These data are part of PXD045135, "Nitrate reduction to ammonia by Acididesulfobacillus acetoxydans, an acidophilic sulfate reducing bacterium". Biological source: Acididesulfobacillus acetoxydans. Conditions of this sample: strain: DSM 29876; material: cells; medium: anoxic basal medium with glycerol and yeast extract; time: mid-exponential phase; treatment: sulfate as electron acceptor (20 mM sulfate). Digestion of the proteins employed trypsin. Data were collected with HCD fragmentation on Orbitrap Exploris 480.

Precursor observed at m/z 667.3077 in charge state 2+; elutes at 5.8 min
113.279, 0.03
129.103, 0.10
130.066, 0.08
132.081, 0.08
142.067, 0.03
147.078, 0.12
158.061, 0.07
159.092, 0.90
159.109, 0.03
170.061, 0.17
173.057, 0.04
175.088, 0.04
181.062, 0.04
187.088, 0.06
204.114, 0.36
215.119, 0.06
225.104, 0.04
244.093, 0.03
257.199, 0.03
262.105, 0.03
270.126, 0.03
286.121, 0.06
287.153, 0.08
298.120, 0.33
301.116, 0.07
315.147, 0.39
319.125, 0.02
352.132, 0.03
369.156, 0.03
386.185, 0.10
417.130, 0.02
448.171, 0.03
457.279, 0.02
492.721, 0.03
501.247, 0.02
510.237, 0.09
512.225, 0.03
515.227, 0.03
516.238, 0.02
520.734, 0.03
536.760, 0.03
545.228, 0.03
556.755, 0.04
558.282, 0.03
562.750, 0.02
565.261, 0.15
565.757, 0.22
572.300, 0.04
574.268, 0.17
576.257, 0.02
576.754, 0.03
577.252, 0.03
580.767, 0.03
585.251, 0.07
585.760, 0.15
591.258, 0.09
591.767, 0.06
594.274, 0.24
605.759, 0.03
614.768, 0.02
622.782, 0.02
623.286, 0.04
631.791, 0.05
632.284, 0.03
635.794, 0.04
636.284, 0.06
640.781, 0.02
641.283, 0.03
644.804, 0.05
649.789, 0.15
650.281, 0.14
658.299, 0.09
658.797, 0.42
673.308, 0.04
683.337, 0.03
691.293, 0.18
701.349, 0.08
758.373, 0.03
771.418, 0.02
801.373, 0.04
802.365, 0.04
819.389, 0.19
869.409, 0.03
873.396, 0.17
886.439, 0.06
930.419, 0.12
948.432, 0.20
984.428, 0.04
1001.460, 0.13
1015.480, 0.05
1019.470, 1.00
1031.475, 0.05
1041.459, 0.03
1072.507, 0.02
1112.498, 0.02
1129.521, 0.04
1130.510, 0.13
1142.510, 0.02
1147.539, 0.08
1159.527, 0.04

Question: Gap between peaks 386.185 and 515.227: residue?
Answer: Gap: 129.042 | Match: glutamate (E) | Residue mass: 129.043

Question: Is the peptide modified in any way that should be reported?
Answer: Nope.

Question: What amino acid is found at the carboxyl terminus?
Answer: Alanine, i.e. A.

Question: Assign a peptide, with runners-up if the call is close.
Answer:
#1 WQAEKKDEGDGA (confidence 0.99)

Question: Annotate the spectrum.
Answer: 147.078 [y2], 262.105 [y3], 319.125 [y4], 448.171 [y5], 691.293 [y7], 819.389 [y8], 948.432 [y9], 1019.470 [y10], 510.237 [y10++], 1147.539 [y11], 574.268 [y11++], 315.147 [b2], 386.185 [b3], 515.227 [b4], 771.418 [b6], 886.439 [b7], 1015.480 [b8], 1072.507 [b9], 536.760 [b9++], 594.274 [b10++], 622.782 [b11++], 244.093 [y3-H2O], 301.116 [y4-H2O], 801.373 [y8-H2O], 802.365 [y8-NH3], 930.419 [y9-H2O], 1001.460 [y10-H2O], 1129.521 [y11-H2O], 1130.510 [y11-NH3], 565.261 [y11-H2O++], 565.757 [y11-NH3++], 298.120 [b2-NH3], 369.156 [b3-NH3], 585.760 [b10-NH3++], 287.153 [a2], 658.299 [precursor-H2O++], 658.797 [precursor-NH3++], 173.057 [int(GD)], 257.199 [int(KK)], 417.130 [int(DEGD)], 457.279 [int(AEKK)], 159.092 [immonium W]